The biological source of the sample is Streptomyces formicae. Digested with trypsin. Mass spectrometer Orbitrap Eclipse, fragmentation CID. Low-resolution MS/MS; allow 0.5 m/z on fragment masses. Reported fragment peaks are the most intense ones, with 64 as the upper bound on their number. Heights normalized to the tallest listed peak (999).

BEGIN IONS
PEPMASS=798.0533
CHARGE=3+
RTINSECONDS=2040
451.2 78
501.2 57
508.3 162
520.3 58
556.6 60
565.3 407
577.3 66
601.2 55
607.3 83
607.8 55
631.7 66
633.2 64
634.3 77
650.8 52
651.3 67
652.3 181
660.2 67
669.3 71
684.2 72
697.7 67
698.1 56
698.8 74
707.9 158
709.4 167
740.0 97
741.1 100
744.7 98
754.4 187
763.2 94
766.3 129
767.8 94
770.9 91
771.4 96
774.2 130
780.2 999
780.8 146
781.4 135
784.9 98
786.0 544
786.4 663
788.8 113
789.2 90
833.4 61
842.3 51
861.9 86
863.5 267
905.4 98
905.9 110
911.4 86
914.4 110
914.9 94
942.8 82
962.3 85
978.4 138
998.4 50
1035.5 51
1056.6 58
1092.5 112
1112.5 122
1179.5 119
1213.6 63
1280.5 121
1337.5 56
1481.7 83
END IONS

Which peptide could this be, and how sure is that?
{"(+304.21)-GSAGGSAADGGSTGGSDSGSGGK(+304.21)": "confident, 99%"}

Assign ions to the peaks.
| m/z | ion |
|---|---|
| 451.2 | y1+ |
| 508.3 | y2+ |
| 565.3 | y3+ |
| 652.3 | y4+ |
| 709.4 | y5+ |
| 911.4 | y7+ |
| 998.4 | y8+ |
| 1112.5 | y10+ |
| 1213.6 | y11+ |
| 607.3 | y11++ |
| 650.8 | y12++ |
| 707.9 | y14++ |
| 520.3 | b3+ |
| 577.3 | b4+ |
| 863.5 | b8+ |
| 978.4 | b9+ |
| 1035.5 | b10+ |
| 1092.5 | b11+ |
| 1179.5 | b12+ |
| 1280.5 | b13+ |
| 1337.5 | b14+ |
| 669.3 | b14++ |
| 697.7 | b15++ |
| 1481.7 | b16+ |
| 842.3 | b18++ |
| 914.4 | b20++ |
| 942.8 | b21++ |
| 698.8 | y14-H2O++ |
| 660.2 | b14-H2O++ |
| 833.4 | b18-H2O++ |
| 861.9 | b19-H2O++ |
| 905.4 | b20-H2O++ |

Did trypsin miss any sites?
None present.

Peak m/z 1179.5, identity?
m/z 1179.5 represents b12+, namely the first 12 residues (GSAGGSAADGGS), charge 1+.

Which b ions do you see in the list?
b3, b4, b8, b9, b10, b11, b12, b13, b14, b15, b16, b18, b20 and b21.

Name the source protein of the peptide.
Putative membrane protein (KY5_4427c, A0A291QDB9), residues 31 to 53.